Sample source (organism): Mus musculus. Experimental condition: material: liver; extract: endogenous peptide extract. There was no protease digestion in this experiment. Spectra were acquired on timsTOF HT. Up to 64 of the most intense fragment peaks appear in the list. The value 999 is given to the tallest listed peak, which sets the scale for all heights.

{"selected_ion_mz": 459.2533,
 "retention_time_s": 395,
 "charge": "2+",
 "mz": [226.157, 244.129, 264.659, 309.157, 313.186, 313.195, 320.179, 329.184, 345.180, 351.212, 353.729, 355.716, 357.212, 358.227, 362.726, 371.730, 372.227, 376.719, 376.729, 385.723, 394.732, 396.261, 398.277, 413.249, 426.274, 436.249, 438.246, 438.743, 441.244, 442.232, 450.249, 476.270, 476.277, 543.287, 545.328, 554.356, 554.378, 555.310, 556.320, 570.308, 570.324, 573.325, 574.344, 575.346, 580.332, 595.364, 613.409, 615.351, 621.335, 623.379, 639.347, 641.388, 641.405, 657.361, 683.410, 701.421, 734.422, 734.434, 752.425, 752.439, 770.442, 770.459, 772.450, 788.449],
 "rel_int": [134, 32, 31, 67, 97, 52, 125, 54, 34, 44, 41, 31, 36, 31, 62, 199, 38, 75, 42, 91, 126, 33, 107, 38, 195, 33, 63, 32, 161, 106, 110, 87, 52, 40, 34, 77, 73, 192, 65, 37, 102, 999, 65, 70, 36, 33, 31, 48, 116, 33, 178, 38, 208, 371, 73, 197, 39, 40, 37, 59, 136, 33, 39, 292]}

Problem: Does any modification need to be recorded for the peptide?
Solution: Yes; acetylation on the N-terminus.

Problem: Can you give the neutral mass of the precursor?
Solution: From (m/z − 1.00728) × 2 we get 916.492 Da.

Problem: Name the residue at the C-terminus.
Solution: Glutamate (E).

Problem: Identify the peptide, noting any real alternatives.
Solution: {"(+42.01)-SSKPKSLE": "confident"}

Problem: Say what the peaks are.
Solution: 573.325 is y5, 657.361 is b6, 788.449 is y7, 701.421 is y6, 426.274 is int PKSL, 555.310 is y5-18, 639.347 is b6-18, 770.442 is b7, 226.157 is int KP, 394.732 is y7^2, 320.179 is b6-18^2, 450.249 is precursor-18^2, 442.232 is b4, 570.324 is b5, 313.186 is int SKP, 385.723 is b7^2, 476.270 is y4, 376.719 is b7-18^2, 683.410 is y6-18, 329.184 is b6^2, 351.212 is y6^2, 752.425 is b7-18, 345.180 is b3